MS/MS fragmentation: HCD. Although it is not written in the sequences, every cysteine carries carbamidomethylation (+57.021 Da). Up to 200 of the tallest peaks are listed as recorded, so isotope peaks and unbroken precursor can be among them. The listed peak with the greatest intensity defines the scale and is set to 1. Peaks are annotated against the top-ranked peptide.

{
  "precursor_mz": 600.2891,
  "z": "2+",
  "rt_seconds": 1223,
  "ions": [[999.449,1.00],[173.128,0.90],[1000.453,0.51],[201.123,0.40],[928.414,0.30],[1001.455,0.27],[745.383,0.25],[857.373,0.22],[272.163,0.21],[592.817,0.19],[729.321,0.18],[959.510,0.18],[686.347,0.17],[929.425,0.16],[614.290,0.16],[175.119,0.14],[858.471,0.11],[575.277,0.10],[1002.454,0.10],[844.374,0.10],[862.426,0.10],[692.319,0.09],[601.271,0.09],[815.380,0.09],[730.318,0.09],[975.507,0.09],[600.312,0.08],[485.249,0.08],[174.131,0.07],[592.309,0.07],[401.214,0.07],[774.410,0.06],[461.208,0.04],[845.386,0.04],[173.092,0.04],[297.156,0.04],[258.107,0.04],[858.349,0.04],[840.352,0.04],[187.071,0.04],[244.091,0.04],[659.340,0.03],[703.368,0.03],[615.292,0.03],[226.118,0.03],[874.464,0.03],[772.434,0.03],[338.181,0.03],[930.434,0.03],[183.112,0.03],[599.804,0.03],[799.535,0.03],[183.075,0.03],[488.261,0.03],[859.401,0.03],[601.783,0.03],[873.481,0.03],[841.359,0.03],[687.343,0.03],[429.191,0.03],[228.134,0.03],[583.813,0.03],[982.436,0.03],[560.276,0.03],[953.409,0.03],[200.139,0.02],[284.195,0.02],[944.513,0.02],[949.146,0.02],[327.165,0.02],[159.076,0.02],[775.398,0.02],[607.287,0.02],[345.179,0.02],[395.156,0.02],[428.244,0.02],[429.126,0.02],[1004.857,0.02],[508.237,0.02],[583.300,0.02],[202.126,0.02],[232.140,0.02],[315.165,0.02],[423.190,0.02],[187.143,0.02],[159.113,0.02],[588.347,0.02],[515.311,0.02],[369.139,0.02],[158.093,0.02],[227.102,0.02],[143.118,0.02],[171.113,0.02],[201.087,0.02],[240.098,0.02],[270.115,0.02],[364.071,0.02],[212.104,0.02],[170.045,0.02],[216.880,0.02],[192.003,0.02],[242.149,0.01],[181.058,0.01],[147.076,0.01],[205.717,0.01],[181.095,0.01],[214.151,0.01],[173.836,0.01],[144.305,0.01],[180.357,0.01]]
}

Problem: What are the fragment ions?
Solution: y1 +R 175.12, y2 +Y 338.18, y3 +F 485.25, y4 +E 614.29, y5 +D 729.32, y6 +Q 857.37, y6^2+ 429.19, y7 +A 928.41, y8 +A 999.45, b2 +TV 201.12, b3 +A 272.16, y1-17 158.09, y6-17 840.35, b2-18 183.11, b8-18 844.37, a2 173.13, VA-28 internal 143.12, VA internal 171.11, VAA internal 242.15, QD internal 244.09, a2 iso1 174.13, b2 iso1 202.13, y4 iso1 615.29, y6-17 iso1 841.36, y7 iso1 929.43, y7 iso2 930.43, y8 iso1 1000.45, y8 iso2 1001.46, y8 iso3 1002.45

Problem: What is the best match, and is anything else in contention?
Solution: TVAAQDEFYR, probability 0.99

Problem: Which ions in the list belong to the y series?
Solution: y1, y2, y3, y4, y5, y6, y7 and y8.